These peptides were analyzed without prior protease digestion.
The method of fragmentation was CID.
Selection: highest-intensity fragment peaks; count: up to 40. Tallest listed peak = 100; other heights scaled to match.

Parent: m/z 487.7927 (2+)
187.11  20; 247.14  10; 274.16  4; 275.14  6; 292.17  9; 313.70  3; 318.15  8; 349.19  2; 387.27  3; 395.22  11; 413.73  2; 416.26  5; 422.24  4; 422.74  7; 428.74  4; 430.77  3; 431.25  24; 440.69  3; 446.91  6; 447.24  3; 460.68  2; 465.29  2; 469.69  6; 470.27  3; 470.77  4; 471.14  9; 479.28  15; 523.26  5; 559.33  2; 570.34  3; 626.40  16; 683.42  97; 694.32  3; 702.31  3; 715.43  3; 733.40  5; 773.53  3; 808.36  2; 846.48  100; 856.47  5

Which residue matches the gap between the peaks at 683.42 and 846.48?
Observed 163.06, residue mass 163.06, matched to tyrosine (Y).

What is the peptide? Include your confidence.
KYGPIRQI, probability 99%

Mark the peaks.
m/z 846.48: y7
m/z 683.42: y6
m/z 626.40: y5
m/z 479.28: prec-NH3++
m/z 292.17: b2
m/z 275.14: b2-NH3
m/z 416.26: y3
m/z 422.24: b7++
m/z 274.16: b2-H2O
m/z 313.70: y5++
m/z 715.43: b6
m/z 413.73: b7-NH3++
m/z 349.19: b3
m/z 559.33: b5

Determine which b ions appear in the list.
b2, b3, b5, b6 and b7.